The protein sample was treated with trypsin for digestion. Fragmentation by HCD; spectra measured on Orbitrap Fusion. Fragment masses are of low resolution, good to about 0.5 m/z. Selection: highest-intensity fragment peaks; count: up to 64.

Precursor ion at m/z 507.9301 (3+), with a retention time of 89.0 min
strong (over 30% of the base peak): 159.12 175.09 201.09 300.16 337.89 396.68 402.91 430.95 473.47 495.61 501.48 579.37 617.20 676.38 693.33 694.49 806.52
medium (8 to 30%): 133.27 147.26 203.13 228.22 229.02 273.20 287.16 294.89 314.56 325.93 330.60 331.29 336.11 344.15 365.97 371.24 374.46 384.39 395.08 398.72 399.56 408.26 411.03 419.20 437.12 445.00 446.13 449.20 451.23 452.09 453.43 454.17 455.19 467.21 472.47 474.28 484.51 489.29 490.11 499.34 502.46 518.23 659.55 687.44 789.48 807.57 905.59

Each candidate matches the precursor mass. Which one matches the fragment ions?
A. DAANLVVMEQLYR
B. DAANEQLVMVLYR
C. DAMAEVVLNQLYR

Choice C, DAMAEVVLNQLYR. Counting the matched b and y ions gives 4 for A, 4 for B and 11 for C.

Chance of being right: 0.99
Marked peaks:
a2	159.12
y1	175.09
b6-H2O²⁺ or b3-H2O	300.16
y3	451.23
y7²⁺	453.43
b9²⁺	472.47
b5	518.23
y4	579.37
b6	617.20
y5	693.33
y5 iso1	694.49
y6	806.52
y6 iso1	807.57
y7	905.59